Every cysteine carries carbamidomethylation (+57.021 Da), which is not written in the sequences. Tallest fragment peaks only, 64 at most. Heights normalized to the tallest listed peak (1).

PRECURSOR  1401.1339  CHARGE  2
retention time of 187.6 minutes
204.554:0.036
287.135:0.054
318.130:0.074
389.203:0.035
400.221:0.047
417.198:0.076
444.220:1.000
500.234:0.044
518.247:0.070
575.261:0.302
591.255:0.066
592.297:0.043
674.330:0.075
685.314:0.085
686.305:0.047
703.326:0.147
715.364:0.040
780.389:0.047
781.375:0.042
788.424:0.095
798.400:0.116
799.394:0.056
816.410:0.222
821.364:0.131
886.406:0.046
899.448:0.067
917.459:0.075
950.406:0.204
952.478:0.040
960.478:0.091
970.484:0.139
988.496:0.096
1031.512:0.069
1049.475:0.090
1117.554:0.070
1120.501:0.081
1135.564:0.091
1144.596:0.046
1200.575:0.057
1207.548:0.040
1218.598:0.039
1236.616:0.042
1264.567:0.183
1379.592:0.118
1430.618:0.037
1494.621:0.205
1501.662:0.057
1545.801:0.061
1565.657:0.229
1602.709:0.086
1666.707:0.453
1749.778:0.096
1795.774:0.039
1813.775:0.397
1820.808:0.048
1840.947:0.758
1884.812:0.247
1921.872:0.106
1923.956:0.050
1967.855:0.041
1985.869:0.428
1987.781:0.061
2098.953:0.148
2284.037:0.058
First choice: TTDVTGQITAFTADDGSAVEM[Oxidation]VMPGDR - good; else TTDVTGQITAFTADDGSAVEMVM[Oxidation]PGDR - speculative
The doubt is over which residue is modified.
Modifications: oxidation on M21; Error: +0.0 ppm; Bond coverage: 18 of 26; Precursor neutral mass: 2800.253 Da; Residues whose order the peaks leave open: T1-D3, G6-Q7, S17-A18, V22-M23, P24-R27
Peaks accounted for under the best match: 444.220 [y(4)+], 1666.707 [y(16)+], 1985.869 [y(19)+], 1813.775 [y(17)+], 1884.812 [y(18)+], 1565.657 [y(15)+], 816.410 [b(8)+], 1494.621 [y(14)+], 950.406 [y(8)+], 1264.567 [y(12)+], 2098.953 [y(20)+], 703.326 [b(7)+], 970.484 [b(10)-H2O+], 821.364 [y(7)+], 1379.592 [y(13)+], 798.400 [b(8)-H2O+], 1921.872 [y(19)-CH4SO+], 988.496 [b(10)+], 1749.778 [y(17)-CH4SO+], 1135.564 [b(11)+], 1049.475 [y(9)+], 1602.709 [y(16)-CH4SO+], 685.314 [b(7)-H2O+], 417.198 [b(4)+], 917.459 [b(9)+], 674.330 [y(6)+], 318.130 [b(3)+], 518.247 [b(5)+], 1117.554 [b(11)-H2O+], 899.448 [b(9)-H2O+], 2284.037 [y(22)+], 1200.575 [y(12)-CH4SO+], 1501.662 [y(15)-CH4SO+], 287.135 [internal TGQ], 1820.808 [y(18)-CH4SO+], 400.221 [internal TGQI], 686.305 [b(7)-NH3+], 886.406 [y(8)-CH4SO+], 500.234 [b(5)-H2O+], 1236.616 [b(12)+], 1967.855 [y(19)-H2O+], 1207.548 [y(11)+], 1795.774 [y(17)-H2O+], 1218.598 [b(12)-H2O+], 1430.618 [y(14)-CH4SO+], 389.203 [a(4)+]

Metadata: Recorded for this sample: organism: Synechococcus; treatment: cyanophage infection. The proteins were cleaved with trypsin. Acquisition: HCD on Q Exactive.